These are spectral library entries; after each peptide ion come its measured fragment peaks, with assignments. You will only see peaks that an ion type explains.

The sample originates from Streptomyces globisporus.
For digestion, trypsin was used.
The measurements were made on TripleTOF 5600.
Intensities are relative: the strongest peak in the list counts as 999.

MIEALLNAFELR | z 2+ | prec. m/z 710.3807
86.097 999 imm(L/I)
104.055 169 imm(M)
120.080 296 imm(F)
175.121 285 y1
217.138 438 a2
288.203 168 y2
374.174 128 b3
445.214 107 b4
558.286 103 b5
749.399 316 y6
862.485 244 y7
975.554 272 y8
1046.607 149 y9
1175.628 481 y10
Match probability: 99%

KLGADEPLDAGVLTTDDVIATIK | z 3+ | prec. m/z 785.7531
72.082 477 imm(V)
84.082 331 imm(K-NH3)
86.097 857 imm(L/I)
147.115 208 y1
260.195 142 y2
332.108 107 internal TDD
361.244 113 y3
432.281 337 y4
534.278 152 b11++
545.370 152 y5
614.318 436 b6
824.461 164 b8
874.481 493 y8
939.468 394 b9
975.541 690 y9
1010.509 146 b10
1039.536 112 b21-H2O++
1049.526 135 b11-H2O
1067.535 999 b11
1076.569 867 y10
1166.604 498 b12
1171.676 165 y11-H2O
1189.672 543 y11
1279.685 206 b13
Match probability: 99%